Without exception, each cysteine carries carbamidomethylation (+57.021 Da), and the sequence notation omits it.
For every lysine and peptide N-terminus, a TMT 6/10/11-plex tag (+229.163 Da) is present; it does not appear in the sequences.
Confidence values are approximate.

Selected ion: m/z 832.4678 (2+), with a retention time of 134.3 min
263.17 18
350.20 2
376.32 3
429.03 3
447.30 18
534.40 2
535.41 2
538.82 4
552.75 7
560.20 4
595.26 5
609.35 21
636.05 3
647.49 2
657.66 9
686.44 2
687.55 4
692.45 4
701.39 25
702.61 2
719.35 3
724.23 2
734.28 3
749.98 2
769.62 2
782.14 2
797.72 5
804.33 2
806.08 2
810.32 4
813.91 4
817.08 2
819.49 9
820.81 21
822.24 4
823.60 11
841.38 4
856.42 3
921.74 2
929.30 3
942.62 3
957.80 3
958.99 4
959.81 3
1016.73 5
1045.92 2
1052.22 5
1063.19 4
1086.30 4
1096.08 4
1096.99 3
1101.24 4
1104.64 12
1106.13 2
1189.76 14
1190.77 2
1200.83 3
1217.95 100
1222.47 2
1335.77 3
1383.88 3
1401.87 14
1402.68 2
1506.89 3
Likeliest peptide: VIREETFIPSPF, secure, 99%
Modifications: only the fixed ones; Chemical formula: C76[13C]4H123N16[15N]O21; Calculated monoisotopic mass: 1662.9184 Da; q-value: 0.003; Protein match: AB-hydrolase YheT (PAPYR_4699, A0ABQ8UM90); Taxon: Paratrimastix pyriformis; Precursor neutral mass: 1662.921 Da
Peak assignments:
mz,ion
263.17,y2
350.20,y3
447.30,y4
560.20,y5
609.35,b8(2+)
701.39,b10(2+)
823.60,precursor-H2O(2+)
856.42,b5
1104.64,b7
1189.76,a8
1200.83,b8-NH3
1217.95,b8
1335.77,y11
1383.88,b10-H2O
1401.87,b10
1402.68,b10 13C

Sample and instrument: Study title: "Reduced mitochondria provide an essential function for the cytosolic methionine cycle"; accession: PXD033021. Sample: Paratrimastix pyriformis. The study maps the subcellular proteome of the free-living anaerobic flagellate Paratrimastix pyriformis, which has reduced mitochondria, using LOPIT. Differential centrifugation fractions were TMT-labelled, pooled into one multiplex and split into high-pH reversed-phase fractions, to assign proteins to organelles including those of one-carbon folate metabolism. The peptides come from proteins digested with trypsin. Spectra were recorded on Orbitrap Fusion using CID fragmentation. Fragment m/z values are accurate only to about 0.5.